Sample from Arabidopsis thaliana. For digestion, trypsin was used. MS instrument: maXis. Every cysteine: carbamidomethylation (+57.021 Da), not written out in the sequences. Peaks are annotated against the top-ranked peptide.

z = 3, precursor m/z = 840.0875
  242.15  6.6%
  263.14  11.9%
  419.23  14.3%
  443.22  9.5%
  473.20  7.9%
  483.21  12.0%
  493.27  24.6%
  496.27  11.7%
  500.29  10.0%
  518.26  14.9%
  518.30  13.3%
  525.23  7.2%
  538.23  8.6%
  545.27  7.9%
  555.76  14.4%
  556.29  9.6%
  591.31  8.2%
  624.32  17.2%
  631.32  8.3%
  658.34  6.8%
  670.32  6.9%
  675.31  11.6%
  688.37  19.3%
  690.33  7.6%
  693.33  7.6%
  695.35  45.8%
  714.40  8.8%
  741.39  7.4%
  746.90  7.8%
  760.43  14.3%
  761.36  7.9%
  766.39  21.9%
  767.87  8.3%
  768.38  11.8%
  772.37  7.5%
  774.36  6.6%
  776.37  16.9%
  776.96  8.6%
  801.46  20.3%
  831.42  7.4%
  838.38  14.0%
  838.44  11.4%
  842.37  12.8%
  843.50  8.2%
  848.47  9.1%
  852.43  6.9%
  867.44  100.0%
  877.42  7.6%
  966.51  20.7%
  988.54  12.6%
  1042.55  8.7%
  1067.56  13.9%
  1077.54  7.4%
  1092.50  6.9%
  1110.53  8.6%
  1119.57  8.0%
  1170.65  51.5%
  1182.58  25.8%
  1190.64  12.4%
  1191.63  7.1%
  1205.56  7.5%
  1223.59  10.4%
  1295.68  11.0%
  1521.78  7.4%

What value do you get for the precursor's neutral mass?
Using (m/z − 1.00728) × 3, the mass is 2517.241 Da.

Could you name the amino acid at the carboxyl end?
K = lysine.

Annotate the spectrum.
242.15 b_2; 443.22 b_4; 493.27 y_4; 624.32 y_5; 675.31 b_6-H2O; 693.33 b_6; 695.35 y_6; 746.90 y_14-NH3²⁺; 766.39 y_7; 867.44 y_8; 877.42 b_8-H2O; 966.51 y_9; 1067.56 y_10; 1092.50 b_10-H2O; 1110.53 b_10; 1182.58 y_11; 1205.56 b_11-H2O; 1223.59 b_11; 1295.68 y_12

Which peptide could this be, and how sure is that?
1. LQSNSYTTNTLLDTVTAAMFQAK, 0.99